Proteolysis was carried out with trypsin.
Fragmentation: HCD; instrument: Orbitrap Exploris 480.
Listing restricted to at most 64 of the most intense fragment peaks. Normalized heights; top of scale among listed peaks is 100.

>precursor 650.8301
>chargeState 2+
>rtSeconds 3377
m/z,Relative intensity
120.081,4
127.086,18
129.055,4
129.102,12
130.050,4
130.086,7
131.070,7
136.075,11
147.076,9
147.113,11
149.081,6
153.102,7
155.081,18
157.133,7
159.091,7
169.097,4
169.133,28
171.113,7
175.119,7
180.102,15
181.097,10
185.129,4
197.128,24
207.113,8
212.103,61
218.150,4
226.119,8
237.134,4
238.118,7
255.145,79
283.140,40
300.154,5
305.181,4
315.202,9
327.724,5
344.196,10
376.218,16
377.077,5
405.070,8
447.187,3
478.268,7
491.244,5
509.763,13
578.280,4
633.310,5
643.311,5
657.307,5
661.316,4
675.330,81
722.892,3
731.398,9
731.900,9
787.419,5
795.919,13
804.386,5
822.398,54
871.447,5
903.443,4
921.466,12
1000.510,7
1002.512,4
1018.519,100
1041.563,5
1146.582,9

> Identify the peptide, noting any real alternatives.
  GPGAPVFPSDAGTK - high

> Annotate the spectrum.
1018.519 y10 | 675.330 y7 | 255.145 a4 | 212.103 b3 | 822.398 y8 | 283.140 b4 | 169.133 int. PV-28 | 197.128 int. PV | 127.086 a2 | 155.081 b2 | 376.218 y4 | 509.763 y10^2 | 129.102 y1-18 | 921.466 y9 | 147.113 y1 | 344.196 int. PVF | 1146.582 y12 | 226.119 int. PGA | 130.086 y1-17 | 1000.510 y10-18 | 804.386 y8-18 | 491.244 y5 | 643.311 int. PVFPSD | 578.280 y6 | 305.181 y3 | 120.081 imm(F) | 169.097 int. AP | 447.187 int. FPSD

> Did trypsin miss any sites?
Zero.